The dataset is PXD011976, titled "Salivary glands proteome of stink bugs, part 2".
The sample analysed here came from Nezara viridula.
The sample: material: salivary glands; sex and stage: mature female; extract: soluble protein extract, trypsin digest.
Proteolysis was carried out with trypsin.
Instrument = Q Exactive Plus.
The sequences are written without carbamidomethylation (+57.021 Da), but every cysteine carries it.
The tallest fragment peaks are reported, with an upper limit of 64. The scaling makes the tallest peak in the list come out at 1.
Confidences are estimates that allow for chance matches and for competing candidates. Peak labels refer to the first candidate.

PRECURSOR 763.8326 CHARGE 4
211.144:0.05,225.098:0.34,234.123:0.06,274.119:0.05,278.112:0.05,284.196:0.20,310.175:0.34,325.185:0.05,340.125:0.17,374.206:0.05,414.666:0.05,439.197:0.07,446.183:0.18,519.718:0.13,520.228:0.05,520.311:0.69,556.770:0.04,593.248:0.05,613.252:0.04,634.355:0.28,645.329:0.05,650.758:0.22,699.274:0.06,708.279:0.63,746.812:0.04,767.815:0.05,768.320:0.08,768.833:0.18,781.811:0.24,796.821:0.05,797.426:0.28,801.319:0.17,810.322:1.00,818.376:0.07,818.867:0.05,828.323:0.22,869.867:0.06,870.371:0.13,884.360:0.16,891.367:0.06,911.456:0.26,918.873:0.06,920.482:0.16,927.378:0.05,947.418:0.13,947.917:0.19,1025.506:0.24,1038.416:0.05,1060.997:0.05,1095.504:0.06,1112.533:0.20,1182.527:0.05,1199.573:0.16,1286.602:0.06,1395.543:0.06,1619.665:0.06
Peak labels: 310.175 y2; 520.311 y4; 634.355 y5; 797.426 y6; 911.456 y7; 1025.506 y8; 1112.533 y9; 556.770 y9²⁺; 1199.573 y10; 1286.602 y11; 225.098 b2; 340.125 b3; 439.197 b4; 891.367 b8; 446.183 b8²⁺; 1038.416 b9; 519.718 b9²⁺; 593.248 b10²⁺; 650.758 b11²⁺; 708.279 b12²⁺; 781.811 b13²⁺; 810.322 b14²⁺; 927.378 b16²⁺; 1095.504 y9-NH3; 1182.527 y10-NH3; 699.274 b12-H2O²⁺; 801.319 b14-H2O²⁺; 211.144 PL internal; 278.112 NY internal; 325.185 NPL internal; 374.206 PLY internal
Suggested sequence: SHDVEAHDFFDDFGFSSSNNYNPLYK, 99%
Modified residues: none | Matched intensity: 73% | Bonds covered: 19 of 25 | Protein's organism: Nezara viridula